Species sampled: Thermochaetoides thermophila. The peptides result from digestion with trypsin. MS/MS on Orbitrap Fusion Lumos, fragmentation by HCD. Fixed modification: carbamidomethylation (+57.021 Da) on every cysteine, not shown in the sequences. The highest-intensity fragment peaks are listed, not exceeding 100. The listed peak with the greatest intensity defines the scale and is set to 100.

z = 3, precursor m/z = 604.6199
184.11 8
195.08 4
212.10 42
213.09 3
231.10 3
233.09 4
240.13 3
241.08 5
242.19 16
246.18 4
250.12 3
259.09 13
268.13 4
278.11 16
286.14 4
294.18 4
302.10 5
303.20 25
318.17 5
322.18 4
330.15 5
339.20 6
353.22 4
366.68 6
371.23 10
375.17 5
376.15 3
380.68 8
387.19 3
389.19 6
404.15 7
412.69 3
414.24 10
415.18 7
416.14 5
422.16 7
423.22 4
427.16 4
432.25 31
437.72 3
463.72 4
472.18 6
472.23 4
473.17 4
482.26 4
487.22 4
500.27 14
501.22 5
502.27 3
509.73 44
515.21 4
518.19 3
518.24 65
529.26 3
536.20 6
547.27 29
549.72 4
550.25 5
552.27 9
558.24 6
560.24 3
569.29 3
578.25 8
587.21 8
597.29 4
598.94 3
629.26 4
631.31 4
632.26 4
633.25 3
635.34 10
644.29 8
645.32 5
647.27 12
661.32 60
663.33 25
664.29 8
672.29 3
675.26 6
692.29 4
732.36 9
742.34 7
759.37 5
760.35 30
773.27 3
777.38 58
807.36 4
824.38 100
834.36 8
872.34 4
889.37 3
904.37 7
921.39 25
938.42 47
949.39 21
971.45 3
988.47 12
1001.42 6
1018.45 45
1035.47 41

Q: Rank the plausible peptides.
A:
#1 LKEEYNPNYNDEGVK (99%)

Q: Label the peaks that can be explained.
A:
824.38: y7
518.24: y9^2
661.32: y6
777.38: b6
938.42: y8
1018.45: y9-17
509.73: y9-17^2
212.10: NP internal
1035.47: y9
432.25: y4
760.35: b6-17
547.27: y5
303.20: y3
663.33: b5
921.39: y8-17
242.19: b2
278.11: YN internal
500.27: b4
259.09: EE internal
988.47: b8
414.24: y4-18
371.23: b3
635.34: a5
184.11: NP-28 internal
644.29: y6-17
380.68: b6-17^2
422.16: EEY internal
404.15: EEY-18 internal
389.19: b6^2
536.20: EEYN internal
759.37: b6-18
416.14: NDEG internal
645.32: b5-18
302.10: DEG internal
550.25: KEEY internal
375.17: YNP internal
241.08: EE-18 internal
246.18: y2
807.36: y7-17
482.26: b4-18
268.13: EGV-18 internal
286.14: EGV internal
353.22: b3-18
971.45: b8-17
250.12: YN-28 internal
387.19: KEE internal
598.94: p-17^3
412.69: y7^2
529.26: y5-18
231.10: EE-28 internal
437.72: b7^2